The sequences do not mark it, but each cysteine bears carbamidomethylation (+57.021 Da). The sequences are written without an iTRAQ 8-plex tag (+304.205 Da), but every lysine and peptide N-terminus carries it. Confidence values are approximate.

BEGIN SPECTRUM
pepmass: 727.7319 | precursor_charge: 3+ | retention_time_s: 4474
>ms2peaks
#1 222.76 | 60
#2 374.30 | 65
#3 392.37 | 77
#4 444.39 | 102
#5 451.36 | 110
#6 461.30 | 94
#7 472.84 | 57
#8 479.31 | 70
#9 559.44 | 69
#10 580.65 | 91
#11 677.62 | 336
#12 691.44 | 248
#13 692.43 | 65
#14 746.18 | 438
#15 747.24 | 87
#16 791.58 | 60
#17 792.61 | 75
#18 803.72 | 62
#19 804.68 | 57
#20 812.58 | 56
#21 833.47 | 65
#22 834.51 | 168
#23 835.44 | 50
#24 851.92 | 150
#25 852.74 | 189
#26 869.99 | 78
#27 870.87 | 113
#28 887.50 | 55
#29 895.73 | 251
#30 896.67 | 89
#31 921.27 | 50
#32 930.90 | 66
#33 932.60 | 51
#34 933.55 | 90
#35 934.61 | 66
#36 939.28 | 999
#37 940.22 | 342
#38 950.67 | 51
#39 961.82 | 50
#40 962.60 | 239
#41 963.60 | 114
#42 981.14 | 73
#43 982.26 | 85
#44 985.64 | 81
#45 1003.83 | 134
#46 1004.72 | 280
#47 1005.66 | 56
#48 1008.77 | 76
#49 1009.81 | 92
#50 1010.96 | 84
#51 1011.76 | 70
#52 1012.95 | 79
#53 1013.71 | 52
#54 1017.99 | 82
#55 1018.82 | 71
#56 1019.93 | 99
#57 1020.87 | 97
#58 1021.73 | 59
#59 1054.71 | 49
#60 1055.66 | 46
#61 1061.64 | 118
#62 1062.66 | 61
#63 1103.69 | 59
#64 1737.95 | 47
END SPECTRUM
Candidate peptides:
1. SSPDLTGVVAVYEDLRR [very strong]
Precursor mass error: -0.2 ppm | Explained intensity: 41% | Cleavages seen: 9 of 16 | Precursor neutral mass: 2180.174 Da | Order not shown by the fragments: P3-D4, L5-G7, V11-E13, L15-R17
Peak annotations: {"444.39": "y3", "222.76": "y3 2+", "559.44": "y4", "950.67": "y7", "374.30": "y9 3+", "746.18": "y13 2+", "851.92": "y15 2+", "895.73": "y16 2+", "392.37": "b1", "479.31": "b2", "691.44": "b4", "962.60": "b7", "1061.64": "b8", "580.65": "b9 2+", "1737.95": "b14", "833.47": "y6-H2O", "834.51": "y6-NH3", "932.60": "y7-H2O", "933.55": "y7-NH3", "1103.69": "y9-NH3", "461.30": "b2-H2O", "887.50": "b6-H2O", "451.36": "a2", "692.43": "b4 iso1", "835.44": "y6-NH3 iso1", "963.60": "b7 iso1", "1062.66": "b8 iso1"}

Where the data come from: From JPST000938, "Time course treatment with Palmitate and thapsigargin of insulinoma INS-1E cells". Origin (species): Rattus rattus. Recorded for this sample: material: INS-1E insulinoma cells; strain: INS-1E. Enzymatic digestion was performed using trypsin. The peptide ions were fragmented by CID; the mass spectrometer was LTQ Orbitrap Velos. The fragment scans are low resolution (about ±0.5 m/z).